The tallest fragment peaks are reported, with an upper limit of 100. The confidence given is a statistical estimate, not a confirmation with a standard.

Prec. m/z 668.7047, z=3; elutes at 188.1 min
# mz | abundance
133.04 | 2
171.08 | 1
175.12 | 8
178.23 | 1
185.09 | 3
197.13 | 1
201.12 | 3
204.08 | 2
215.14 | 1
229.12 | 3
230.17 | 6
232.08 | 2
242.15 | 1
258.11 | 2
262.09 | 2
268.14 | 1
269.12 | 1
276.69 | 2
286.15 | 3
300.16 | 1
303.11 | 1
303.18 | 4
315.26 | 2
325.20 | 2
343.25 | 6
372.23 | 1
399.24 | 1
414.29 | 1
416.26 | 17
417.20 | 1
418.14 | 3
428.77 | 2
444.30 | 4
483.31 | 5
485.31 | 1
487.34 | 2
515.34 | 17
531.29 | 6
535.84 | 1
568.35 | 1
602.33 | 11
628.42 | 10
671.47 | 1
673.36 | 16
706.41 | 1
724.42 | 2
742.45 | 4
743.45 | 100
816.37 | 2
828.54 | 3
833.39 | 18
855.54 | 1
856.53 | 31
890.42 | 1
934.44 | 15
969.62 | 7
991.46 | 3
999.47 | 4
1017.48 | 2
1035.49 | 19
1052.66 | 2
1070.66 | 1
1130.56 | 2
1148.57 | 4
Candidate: [TMT6plex]-LTAIDILTTC[Carbamidomethyl]AADIQR, firm
Modified residues: a TMT 6/10/11-plex tag on the N-terminus and carbamidomethylation on C10
Monoisotopic mass: 2003.0924 Da
Error: -0.1 ppm
Bond coverage: 15 of 15
Protein: U5 small nuclear ribonucleoprotein 200 kDa helicase (Snrnp200, Q6P4T2)
Precursor neutral mass: 2003.092 Da
Matched peaks:
m/z 133.04: imm C(cam)
m/z 175.12: y1
m/z 197.13: internal LT-H2O
m/z 201.12: internal ID-CO
m/z 204.08: internal C[Carbamidomethyl]A-CO
m/z 215.14: internal LT
m/z 229.12: internal ID
m/z 230.17: tag ion
m/z 232.08: internal C[Carbamidomethyl]A
m/z 242.15: internal IQ
m/z 258.11: internal AAD
m/z 262.09: internal TC[Carbamidomethyl]
m/z 286.15: y2-NH3
m/z 300.16: internal AID
m/z 303.11: internal C[Carbamidomethyl]AA
m/z 303.18: y2
m/z 315.26: a1
m/z 343.25: b1
m/z 399.24: y3-NH3
m/z 416.26: y3
m/z 417.20: y7++
m/z 418.14: internal C[Carbamidomethyl]AAD
m/z 444.30: b2
m/z 487.34: a3
m/z 515.34: b3
m/z 531.29: y4
m/z 602.33: y5
m/z 628.42: b4
m/z 673.36: y6
m/z 743.45: b5
m/z 816.37: y7-NH3
m/z 828.54: a6
m/z 833.39: y7
m/z 856.53: b6
m/z 934.44: y8
m/z 969.62: b7
m/z 1017.48: y9-H2O
m/z 1035.49: y9
m/z 1052.66: b8-H2O
m/z 1070.66: b8
m/z 1130.56: y10-H2O
m/z 1148.57: y10

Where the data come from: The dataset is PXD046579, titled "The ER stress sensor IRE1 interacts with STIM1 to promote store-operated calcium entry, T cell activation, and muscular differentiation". The sample was obtained from Mus musculus. Enzyme: trypsin. Fragment spectra were generated by HCD and measured on Orbitrap Fusion Lumos.